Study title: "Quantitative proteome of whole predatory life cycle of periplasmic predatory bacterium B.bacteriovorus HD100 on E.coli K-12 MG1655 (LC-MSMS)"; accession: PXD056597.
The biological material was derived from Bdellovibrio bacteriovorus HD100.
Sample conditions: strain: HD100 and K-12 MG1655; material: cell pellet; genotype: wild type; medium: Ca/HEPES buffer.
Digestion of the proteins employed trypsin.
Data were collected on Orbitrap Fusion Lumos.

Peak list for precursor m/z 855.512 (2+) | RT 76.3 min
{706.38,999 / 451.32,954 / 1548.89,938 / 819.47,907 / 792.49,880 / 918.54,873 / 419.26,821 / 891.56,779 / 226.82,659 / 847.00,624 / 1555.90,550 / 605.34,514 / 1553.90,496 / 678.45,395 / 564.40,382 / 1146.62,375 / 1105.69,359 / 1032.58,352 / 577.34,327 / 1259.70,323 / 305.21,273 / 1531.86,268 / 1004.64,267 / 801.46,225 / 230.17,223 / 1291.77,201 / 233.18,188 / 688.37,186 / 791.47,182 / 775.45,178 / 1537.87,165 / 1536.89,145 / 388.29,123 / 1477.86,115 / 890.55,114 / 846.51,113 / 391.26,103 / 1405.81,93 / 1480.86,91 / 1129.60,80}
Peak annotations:
m/z 706.38: b3
m/z 451.32: y1
m/z 819.47: b4
m/z 792.49: y4
m/z 918.54: b5
m/z 419.26: b1
m/z 891.56: y5
m/z 847.00: prec-NH3²⁺
m/z 605.34: b2
m/z 678.45: y3
m/z 564.40: y2
m/z 1146.62: b7
m/z 1105.69: y7
m/z 1032.58: b6
m/z 577.34: a2
m/z 1259.70: b8
m/z 305.21: intact tag
m/z 1004.64: y6
m/z 801.46: b4-H2O
m/z 1291.77: y8
m/z 688.37: b3-H2O
m/z 791.47: a4
m/z 890.55: a5
m/z 846.51: prec-H2O²⁺
m/z 391.26: a1
m/z 1129.60: b7-NH3
Candidates:
#1 [+304.2071]-NWTIVNNLK[+304.2071] (99%)
Modified residues: a TMTpro tag on the N-terminus and a TMTpro tag on K9 | Chemical formula: C66[13C]14H130N16[15N]4O20 | Monoisotopic mass: 1709.0121 Da | Bond coverage: 8 of 8 | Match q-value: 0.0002 | Protein: Cyclic nucleotide-binding domain-containing protein (Bd2098, Q6MLB6) | Protein positions: 315-323 | Taxon: Bdellovibrio bacteriovorus | Precursor neutral mass: 1709.009 Da